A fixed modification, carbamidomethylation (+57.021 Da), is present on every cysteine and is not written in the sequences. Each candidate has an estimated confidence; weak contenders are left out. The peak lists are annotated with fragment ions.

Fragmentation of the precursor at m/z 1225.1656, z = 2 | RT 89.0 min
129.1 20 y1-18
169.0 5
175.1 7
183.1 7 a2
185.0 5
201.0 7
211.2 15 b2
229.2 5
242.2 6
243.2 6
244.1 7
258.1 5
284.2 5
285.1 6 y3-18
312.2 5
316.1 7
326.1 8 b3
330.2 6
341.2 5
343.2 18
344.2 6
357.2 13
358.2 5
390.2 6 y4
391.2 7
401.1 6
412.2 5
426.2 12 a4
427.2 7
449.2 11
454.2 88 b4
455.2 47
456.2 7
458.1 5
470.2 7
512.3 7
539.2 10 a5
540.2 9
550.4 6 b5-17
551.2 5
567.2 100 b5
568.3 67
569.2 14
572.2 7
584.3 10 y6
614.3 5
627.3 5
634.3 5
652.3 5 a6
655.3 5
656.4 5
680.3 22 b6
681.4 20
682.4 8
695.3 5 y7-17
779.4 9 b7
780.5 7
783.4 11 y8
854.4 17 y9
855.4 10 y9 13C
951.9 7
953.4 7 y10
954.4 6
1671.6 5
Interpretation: (+26.02)-IADQLIVGGGIANTFVAAQGHSVGK (low, 40%)
Observed mass: 2448.317 Da

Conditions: The biological material was derived from Salmonella phage SPN3US. Recorded for this sample: material: cells; medium: M9CA medium with glucose. Protein digestion was performed with trypsin. Recorded on Orbitrap Fusion Lumos. Expect fragment mass errors of up to 0.5 m/z.